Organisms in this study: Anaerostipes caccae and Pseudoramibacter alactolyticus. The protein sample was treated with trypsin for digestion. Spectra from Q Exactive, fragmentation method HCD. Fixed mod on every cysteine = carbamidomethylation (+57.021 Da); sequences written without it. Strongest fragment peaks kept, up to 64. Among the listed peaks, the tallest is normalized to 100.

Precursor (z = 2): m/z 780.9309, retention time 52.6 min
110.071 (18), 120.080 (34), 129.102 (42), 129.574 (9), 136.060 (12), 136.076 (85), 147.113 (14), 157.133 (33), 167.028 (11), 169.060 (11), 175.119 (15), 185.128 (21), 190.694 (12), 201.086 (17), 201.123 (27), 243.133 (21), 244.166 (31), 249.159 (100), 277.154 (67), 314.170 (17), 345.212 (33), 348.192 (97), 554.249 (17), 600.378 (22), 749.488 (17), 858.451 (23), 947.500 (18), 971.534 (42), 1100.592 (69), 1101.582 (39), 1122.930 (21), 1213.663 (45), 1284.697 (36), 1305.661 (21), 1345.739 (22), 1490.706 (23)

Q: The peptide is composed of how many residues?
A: The peptide is 14 residues long.

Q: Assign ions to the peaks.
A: y1 +K 147.113, y2 +P 244.166, y3 +T 345.212, y6 +ALA 600.378, y8 +EE 858.451, y9 +L 971.534, y10 +E 1100.592, y11 +I 1213.663, y12 +A 1284.697, b2 +YL 277.154, b3 +A 348.192, y1-H2O 129.102, a2 249.159, LA-CO internal 157.133, LA internal 185.128, EA internal 201.086, IE internal 243.133, AIE internal 314.170, immonium Y 136.076

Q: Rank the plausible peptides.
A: YLAIELEEALATPK
Assignment confidence: 99%
Alternative assignments: none found

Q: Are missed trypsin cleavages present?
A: No missed cleavages.